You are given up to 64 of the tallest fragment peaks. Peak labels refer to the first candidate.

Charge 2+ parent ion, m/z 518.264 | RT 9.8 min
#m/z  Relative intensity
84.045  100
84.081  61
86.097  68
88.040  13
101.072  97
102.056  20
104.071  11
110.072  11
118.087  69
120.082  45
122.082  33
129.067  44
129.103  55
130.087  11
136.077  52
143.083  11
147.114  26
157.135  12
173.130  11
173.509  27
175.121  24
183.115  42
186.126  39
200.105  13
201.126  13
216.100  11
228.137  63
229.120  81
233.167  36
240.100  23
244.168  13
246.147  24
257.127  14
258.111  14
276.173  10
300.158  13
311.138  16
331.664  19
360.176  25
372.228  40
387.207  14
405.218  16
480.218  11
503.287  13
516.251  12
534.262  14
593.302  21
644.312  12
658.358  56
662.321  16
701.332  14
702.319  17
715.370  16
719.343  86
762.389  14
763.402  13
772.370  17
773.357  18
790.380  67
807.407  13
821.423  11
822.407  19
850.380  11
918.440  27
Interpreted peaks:
y1 +V: 118.087
y2 +Q: 246.147
b2 +KF: 276.173
b3 +E: 405.218
b4 +E: 534.262
b5 +Q: 662.321
b5 2+: 331.664
b6 +G: 719.343
b6 2+: 360.176
b7 +A: 790.380
b8 +Q: 918.440
y2-H2O: 228.137
y2-NH3: 229.120
y3-NH3: 300.158
b3-H2O: 387.207
b4-H2O: 516.251
b5-H2O: 644.312
b6-H2O: 701.332
b6-NH3: 702.319
b7-H2O: 772.370
b7-NH3: 773.357
a7: 762.389
QGA internal: 257.127
imm E-H2O: 84.045
imm K-NH3: 84.081
imm Q: 101.072
imm E: 102.056
imm F: 120.082
Leading candidate: KFEEQGAQV
Conf.: confident
Explained intensity: 54% | Backbone bonds with an ion: 7 of 8 | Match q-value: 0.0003 | Species: Saccharomyces cerevisiae | Peptide ends: one end was not made by the enzyme

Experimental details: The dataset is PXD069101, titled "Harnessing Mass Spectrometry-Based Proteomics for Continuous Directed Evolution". Derived from Saccharomyces cerevisiae. Yeast OrthoRep populations carrying the Arabidopsis methionine synthases AtMS1 or AtMS2 were continuously evolved under rising selenomethionine in methionine-free medium. Label-free untargeted proteomics compared evolved with unevolved (starter) populations of each enzyme to assess target enzyme abundance and host methionine metabolic adaptation. Experimental condition: method: nano C18 LC, Orbitrap Fusion DDA, label-free. Protein cleavage by trypsin. Precursor fragmentation: HCD.